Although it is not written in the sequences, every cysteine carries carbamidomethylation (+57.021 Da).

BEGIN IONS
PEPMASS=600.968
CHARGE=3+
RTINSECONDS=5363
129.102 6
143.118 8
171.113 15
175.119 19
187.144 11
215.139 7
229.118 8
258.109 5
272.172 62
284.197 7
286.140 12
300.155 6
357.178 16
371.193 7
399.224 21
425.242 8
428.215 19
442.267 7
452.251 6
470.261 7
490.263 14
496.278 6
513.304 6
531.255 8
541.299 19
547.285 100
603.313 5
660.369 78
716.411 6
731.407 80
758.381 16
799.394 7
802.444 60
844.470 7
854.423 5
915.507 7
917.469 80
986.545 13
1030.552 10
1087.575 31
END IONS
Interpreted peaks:
y1 +R	175.119
y2 +P	272.172
y5 +SGD	531.255
y8 +GVA	758.381
b9	799.394
a2	129.102
Best hit: GVTAQEAAAMIGVASGDPR
Chance of being right: 90%
Could also be: none close
Chemical formula: C74H125N23O27S
Cleavages seen: 5 of 18
Protein: Protein RecA (recA, P9WHJ3)
Location: 600-618
Species: Mycobacterium tuberculosis
Observed mass: 1799.882 Da
Residues the ladder does not order: G1-A9, M10-I11, G12-A14, S15-D17
Probable second peptide in the scan: LGLDAALGSIDR, 2+, precursor 600.83. Ions: b2 171.113, b3 284.197, b4 399.224, b5 470.261, y4 490.263, b6 541.299, y5 547.285, y6 660.369, y7 731.407, y8 802.444, y9 917.469, y10 1030.552, y11 1087.575

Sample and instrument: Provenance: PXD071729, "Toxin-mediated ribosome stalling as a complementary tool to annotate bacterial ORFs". Organism of origin: Mycobacterium tuberculosis H37Rv. Protease: trypsin. Instrument = Orbitrap Eclipse.